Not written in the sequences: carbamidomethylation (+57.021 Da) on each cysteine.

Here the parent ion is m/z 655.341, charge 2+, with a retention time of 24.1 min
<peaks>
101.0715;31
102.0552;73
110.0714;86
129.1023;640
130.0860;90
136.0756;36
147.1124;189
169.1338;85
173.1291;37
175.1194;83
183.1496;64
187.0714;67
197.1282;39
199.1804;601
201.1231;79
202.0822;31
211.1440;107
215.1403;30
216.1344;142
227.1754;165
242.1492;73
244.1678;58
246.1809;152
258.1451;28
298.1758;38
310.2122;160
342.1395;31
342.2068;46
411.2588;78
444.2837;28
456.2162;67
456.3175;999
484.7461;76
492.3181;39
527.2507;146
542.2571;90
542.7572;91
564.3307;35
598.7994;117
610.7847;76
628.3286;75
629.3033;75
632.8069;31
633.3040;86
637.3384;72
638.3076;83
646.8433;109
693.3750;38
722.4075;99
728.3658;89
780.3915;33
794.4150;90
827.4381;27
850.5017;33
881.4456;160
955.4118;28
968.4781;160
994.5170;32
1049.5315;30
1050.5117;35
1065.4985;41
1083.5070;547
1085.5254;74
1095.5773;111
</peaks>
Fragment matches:
ion	m/z
y1-H2O	129.1023
a2	199.1804
y9	1083.5070
y1	147.1124
b2	227.1754
y7	881.4456
y8	968.4781
y10++	598.7994
y9++ M+1	542.7572
y1-NH3	130.0860
y6	794.4150
y9++	542.2571
y8++	484.7461
E immonium	102.0552
b3	342.2068
y9-H2O	1065.4985
y5	693.3750
y4	564.3307
Putative peptide: IIDSSTENFRK - 99%
Modifications: none
Molecular formula: C56H92N16O20
Monoisotopic mass: 1308.6674 Da
Explained intensity: 45%
Bonds covered: 8 of 10
Protein match: Uncharacterized protein (A0A7M7GA16)
Location: 132-142
Organism: Nasonia vitripennis
Observed mass: 1308.667 Da
Order not fixed by the main ion series: N8-R10

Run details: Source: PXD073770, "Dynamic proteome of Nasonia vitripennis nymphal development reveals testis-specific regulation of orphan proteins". The analysed material came from Nasonia vitripennis. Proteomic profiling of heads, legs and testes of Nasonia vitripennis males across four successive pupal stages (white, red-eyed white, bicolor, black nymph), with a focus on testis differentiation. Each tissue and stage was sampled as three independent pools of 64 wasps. Proteins were proteolysed with trypsin. The instrument in this experiment was Q Exactive HF.